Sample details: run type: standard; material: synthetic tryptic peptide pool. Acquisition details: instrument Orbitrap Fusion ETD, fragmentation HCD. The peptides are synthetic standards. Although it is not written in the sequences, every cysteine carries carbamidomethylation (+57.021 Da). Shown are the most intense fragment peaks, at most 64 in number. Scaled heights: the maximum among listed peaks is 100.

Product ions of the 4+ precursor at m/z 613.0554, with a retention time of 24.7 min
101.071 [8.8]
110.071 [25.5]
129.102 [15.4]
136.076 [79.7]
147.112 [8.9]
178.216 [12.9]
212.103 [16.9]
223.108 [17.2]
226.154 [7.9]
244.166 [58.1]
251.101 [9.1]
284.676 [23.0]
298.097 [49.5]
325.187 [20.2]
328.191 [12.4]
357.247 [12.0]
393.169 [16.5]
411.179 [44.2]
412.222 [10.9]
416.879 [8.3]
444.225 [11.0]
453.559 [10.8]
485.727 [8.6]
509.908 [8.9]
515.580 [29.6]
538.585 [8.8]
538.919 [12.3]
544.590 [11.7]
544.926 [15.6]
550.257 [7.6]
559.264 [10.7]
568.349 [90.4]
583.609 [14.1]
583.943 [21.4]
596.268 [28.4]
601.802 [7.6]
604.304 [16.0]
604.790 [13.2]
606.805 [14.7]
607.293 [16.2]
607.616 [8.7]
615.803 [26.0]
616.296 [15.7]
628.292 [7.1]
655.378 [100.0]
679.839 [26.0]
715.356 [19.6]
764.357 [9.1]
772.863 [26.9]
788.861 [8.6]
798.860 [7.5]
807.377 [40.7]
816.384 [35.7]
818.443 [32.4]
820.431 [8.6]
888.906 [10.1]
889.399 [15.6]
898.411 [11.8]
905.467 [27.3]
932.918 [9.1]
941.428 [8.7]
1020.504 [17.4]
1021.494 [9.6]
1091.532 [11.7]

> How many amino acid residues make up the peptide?
The peptide has 21 residues.

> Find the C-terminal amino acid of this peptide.
It is lysine (K).

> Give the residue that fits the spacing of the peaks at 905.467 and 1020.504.
The gap equals 115.037 and corresponds to aspartate (D), which has a residue mass of 115.027.

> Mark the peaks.
y1 +K 147.112, y2 +P 244.166, y3 +L 357.247, y5 +PN 568.349, y5^2+ 284.676, y6 +S 655.378, y6^2+ 328.191, y7 +Y 818.443, y8 +S 905.467, y9 +D 1020.504, y10 +A 1091.532, b2 +HC 298.097, b3 +I 411.179, b9^2+ 559.264, b10^2+ +L 615.803, b11^2+ +Q 679.839, b11^3+ 453.559, b12^2+ +A 715.356, b13^2+ +D 772.863, b13^3+ 515.580, b14^2+ +S 816.384, b14^3+ 544.590, b16^2+ +YS 941.428, y1-H2O 129.102, y2-H2O 226.154, b3-H2O 393.169, b9-H2O^2+ 550.257, b10-H2O^2+ 606.805, b10-NH3^2+ 607.293, b13-NH3^2+ 764.357, b14-H2O^2+ 807.377, b15-H2O^2+ 888.906, b15-NH3^2+ 889.399, b16-NH3^2+ 932.918, int. PN 212.103, int. SY-CO 223.108, int. SY 251.101, int. PNL 325.187, int. SPNL 412.222, immonium Q 101.071, immonium H 110.071, immonium Y 136.076, b14^3+ 13C 544.926, b10^2+ 13C 616.296, y9 13C 1021.494

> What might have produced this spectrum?
HCIPEKNHTLQADSYSPNLPK
Confidence: almost certain, 99%